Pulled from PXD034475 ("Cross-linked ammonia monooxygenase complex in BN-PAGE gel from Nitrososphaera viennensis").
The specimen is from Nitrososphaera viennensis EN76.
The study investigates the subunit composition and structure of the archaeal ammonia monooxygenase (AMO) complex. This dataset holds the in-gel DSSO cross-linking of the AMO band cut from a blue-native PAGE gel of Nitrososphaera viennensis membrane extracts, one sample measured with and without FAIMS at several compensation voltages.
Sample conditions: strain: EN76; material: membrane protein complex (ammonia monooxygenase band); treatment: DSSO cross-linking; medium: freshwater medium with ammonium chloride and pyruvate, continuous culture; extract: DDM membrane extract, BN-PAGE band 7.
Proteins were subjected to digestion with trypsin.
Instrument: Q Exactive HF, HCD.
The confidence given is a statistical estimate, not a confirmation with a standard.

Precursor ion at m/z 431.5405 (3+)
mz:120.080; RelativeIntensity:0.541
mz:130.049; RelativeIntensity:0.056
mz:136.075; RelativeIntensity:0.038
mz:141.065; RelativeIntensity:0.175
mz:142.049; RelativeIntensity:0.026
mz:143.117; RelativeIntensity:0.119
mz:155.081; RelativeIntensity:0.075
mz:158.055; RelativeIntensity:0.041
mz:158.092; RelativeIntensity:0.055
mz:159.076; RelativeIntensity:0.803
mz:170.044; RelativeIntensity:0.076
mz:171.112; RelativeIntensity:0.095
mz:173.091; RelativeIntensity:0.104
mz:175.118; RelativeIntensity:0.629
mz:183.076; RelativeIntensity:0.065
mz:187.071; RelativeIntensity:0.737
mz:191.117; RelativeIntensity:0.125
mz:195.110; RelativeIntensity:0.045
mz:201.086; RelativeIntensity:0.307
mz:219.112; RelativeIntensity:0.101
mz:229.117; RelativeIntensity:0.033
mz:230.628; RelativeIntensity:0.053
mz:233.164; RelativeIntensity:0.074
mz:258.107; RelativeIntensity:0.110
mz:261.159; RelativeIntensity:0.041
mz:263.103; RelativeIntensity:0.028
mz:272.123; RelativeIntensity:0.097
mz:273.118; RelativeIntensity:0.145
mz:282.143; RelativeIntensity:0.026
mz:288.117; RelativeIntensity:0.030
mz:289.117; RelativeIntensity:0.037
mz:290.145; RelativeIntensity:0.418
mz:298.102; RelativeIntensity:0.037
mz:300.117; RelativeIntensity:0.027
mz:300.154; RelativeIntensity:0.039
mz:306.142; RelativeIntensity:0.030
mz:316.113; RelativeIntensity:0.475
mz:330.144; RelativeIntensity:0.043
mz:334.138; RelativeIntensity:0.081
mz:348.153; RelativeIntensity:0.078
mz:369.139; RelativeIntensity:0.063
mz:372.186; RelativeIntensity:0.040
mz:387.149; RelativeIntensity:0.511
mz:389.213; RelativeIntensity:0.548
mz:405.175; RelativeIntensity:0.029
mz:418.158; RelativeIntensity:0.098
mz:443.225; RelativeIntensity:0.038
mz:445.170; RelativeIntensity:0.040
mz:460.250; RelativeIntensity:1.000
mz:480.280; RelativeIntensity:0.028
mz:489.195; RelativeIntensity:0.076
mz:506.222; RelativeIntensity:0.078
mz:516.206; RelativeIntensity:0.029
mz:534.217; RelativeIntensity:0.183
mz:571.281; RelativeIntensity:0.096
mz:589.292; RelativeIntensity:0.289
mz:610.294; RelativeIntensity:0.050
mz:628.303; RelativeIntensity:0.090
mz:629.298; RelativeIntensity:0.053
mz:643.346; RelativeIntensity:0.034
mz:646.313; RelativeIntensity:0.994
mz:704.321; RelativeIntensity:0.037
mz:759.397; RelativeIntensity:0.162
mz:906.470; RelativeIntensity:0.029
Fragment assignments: {"y1 +R": 175.118, "y2 +D": 290.145, "y3 +V": 389.213, "y3(2+)": 195.110, "y4 +A": 460.250, "y4(2+)": 230.628, "y5 +E": 589.292, "y6 +G": 646.313, "y7 +L": 759.397, "y8 +F": 906.470, "b2 +DA": 187.071, "b3 +E": 316.113, "b4 +A": 387.149, "b5 +F": 534.217, "b7 +LG": 704.321, "y1-NH3": 158.092, "y2-NH3": 273.118, "y3-NH3": 372.186, "y4-NH3": 443.225, "y5-H2O": 571.281, "y6-H2O": 628.303, "b3-H2O": 298.102, "b4-H2O": 369.139, "b5-H2O": 516.206, "a2": 159.076, "a3": 288.117, "a5": 506.222, "internal LG-CO": 143.117, "internal LG": 171.112, "internal AE-CO": 173.091, "internal AE-H2O": 183.076, "internal AF-CO": 191.117, "internal AE": 201.086, "internal AF": 219.112, "internal FL-CO": 233.164, "internal GEA": 258.107, "internal FL": 261.159, "internal AEA": 272.123, "internal LGE-H2O": 282.143, "internal LGE": 300.154, "internal EAF-H2O": 330.144, "internal EAF": 348.153, "Imm-F": 120.080}
Peptide matches:
1. DAEAFLGEAVDR (confident)
PTMs: none | Calculated mass: 1291.6044 Da | Precursor error: -3.7 ppm | Bonds covered: 10 of 11 | Protein: Chaperone protein DnaK (dnaK, A0A060HMF2) | Protein positions: 106-117 | Species: Nitrososphaera viennensis | Observed mass: 1291.600 Da | Residues whose order the peaks leave open: D1-A2